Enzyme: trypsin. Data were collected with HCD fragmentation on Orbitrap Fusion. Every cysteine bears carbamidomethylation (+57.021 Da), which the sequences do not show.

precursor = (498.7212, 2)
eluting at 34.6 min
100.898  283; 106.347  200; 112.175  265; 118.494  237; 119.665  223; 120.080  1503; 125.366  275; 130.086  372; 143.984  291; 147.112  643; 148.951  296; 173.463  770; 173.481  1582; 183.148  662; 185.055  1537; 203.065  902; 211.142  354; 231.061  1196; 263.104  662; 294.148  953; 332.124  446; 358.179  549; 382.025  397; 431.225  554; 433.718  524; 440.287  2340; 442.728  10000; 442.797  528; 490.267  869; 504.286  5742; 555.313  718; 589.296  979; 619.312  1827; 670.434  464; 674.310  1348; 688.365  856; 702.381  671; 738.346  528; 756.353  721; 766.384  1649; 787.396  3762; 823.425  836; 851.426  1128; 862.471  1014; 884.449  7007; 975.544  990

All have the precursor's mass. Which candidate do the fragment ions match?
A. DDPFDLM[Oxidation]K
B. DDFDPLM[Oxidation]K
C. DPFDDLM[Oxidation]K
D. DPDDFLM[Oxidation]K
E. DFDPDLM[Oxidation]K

Candidate B.

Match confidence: confident, 99%
Peaks accounted for: 147.112: y1, 294.148: y2, 504.286: y4, 619.312: y5, 766.384: y6, 231.061: b2, 130.086: y1-NH3, 440.287: y4-CH4SO, 555.313: y5-CH4SO, 702.381: y6-CH4SO, 203.065: a2, 358.179: int PLM[Oxidation], 120.080: imm(F)